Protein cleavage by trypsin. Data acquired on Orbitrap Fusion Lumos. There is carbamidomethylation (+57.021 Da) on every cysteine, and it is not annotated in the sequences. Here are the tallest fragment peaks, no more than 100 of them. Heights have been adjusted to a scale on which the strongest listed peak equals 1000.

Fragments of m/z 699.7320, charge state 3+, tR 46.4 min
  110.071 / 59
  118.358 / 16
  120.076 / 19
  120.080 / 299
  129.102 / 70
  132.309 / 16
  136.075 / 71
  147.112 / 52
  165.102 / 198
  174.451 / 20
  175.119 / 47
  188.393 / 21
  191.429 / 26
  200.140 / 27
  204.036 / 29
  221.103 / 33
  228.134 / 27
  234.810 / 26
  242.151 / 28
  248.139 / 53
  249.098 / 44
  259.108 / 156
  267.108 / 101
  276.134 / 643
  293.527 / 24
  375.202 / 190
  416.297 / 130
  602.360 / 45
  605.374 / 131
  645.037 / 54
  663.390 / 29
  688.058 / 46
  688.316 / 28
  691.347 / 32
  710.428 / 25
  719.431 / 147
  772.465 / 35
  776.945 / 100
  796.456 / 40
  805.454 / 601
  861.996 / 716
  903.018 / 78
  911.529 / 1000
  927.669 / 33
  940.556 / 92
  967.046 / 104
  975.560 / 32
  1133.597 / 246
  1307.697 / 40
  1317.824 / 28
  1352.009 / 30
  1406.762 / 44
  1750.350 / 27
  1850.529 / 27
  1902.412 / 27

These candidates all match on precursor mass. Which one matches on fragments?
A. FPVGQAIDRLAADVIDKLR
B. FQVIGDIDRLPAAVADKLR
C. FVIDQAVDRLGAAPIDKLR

Choice B (FQVIGDIDRLPAAVADKLR). Tally of matched b and y ions: 3 for A, 14 for B and 5 for C.

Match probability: 99%
Peak assignments:
m/z 911.53: y17²⁺
m/z 862.00: y16²⁺
m/z 276.13: b2
m/z 805.45: y15²⁺
m/z 120.08: immonium F
m/z 375.20: b3
m/z 259.11: b2-NH3
m/z 719.43: y13²⁺
m/z 605.37: y11²⁺
m/z 416.30: y3
m/z 967.05: y18-NH3²⁺
m/z 776.95: y14²⁺
m/z 940.56: y9
m/z 903.02: y17-NH3²⁺
m/z 248.14: a2
m/z 175.12: y1
m/z 602.36: y5
m/z 796.46: y15-H2O²⁺
m/z 772.47: y7
m/z 975.56: y18²⁺
m/z 242.15: internal AAV
m/z 228.13: internal QV
m/z 200.14: y3-NH3²⁺
m/z 710.43: y13-H2O²⁺